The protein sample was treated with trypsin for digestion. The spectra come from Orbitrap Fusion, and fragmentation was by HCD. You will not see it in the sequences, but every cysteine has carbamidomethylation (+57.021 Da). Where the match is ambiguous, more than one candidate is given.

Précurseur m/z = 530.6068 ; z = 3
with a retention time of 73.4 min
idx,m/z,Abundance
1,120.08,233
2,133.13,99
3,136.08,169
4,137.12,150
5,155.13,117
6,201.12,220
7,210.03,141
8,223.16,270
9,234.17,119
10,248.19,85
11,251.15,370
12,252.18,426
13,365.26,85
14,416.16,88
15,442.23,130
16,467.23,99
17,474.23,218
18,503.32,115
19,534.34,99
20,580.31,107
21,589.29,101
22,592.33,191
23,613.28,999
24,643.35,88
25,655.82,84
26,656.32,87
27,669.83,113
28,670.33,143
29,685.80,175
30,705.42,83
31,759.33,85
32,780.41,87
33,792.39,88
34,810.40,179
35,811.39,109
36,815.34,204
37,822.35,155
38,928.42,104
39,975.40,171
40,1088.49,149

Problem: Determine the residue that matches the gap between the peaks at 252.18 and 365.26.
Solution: A difference of 113.08 is observed; it matches leucine or isoleucine (L/I), residue mass 113.08.

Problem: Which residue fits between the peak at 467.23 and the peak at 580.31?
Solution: Between the peaks lies a gap of 113.08, matching leucine or isoleucine (L/I), for which the residue mass is 113.08.

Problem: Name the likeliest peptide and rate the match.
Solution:
  HLDTLTEHYDIPK[+8.0142]: 0.99

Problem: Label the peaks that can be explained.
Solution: {"613.28": "b(10)++", "252.18": "y(2)+", "251.15": "b(2)+", "223.16": "a(2)+", "474.23": "b(8)++", "810.40": "b(7)+", "136.08": "imm. Y", "137.12": "y(1)-H2O+", "670.33": "y(11)++", "234.17": "y(2)-H2O+", "155.13": "y(1)+", "669.83": "b(11)++", "580.31": "b(5)+", "467.23": "b(4)+", "416.16": "internal HYD", "792.39": "b(7)-H2O+", "643.35": "y(5)+", "780.41": "y(6)+", "365.26": "y(3)+"}

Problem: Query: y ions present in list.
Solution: y1, y2, y3, y5, y6 and y11.